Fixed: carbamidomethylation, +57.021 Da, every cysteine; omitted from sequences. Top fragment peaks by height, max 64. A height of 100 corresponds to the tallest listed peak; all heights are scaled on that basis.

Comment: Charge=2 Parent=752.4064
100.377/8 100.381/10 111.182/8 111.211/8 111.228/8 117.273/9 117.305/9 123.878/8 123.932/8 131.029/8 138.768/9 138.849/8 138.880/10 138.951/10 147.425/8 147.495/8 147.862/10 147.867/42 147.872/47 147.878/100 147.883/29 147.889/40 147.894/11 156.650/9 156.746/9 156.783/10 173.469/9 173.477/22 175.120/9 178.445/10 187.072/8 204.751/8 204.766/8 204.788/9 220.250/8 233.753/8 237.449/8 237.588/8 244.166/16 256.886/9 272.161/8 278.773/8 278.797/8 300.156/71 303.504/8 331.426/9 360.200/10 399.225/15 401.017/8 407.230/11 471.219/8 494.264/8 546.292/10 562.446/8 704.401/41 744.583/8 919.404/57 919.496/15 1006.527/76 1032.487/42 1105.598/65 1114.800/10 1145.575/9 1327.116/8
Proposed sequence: ADLVVSSQPISYPK
Probability correct: 0.99
PTMs: none
Matched intensity: 30%
Bond coverage: 9 of 13
Taxon: Nitratidesulfovibrio vulgaris
Assignments:
b2	187.07
y2	244.17
a3	272.16
b3	300.16
b4	399.23
y3	407.23
y4	494.26
y6	704.40
y8	919.50
y9	1006.53
y10	1105.60
Apparently also in the isolation window: ADGNLLEEDELER, 2+, precursor 751.85. Ions: y1 175.12, b5 471.22, y4 546.29, y7 919.40, y8 1032.49, y9 1145.58

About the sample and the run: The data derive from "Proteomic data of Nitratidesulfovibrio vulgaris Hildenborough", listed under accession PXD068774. Derived from Nitratidesulfovibrio vulgaris str. Hildenborough. Sample conditions: strain: Hildenborough DSM 644; material: whole cell pellet; treatment: no sulfamethoxazole; dose: 0 µM; medium: hydrogen, acetate, sulfate; time: day 31, late stationary phase; extract: tryptic digest of crude extract. The protein sample was treated with trypsin for digestion. Note that the data were acquired on Orbitrap Fusion with HCD fragmentation.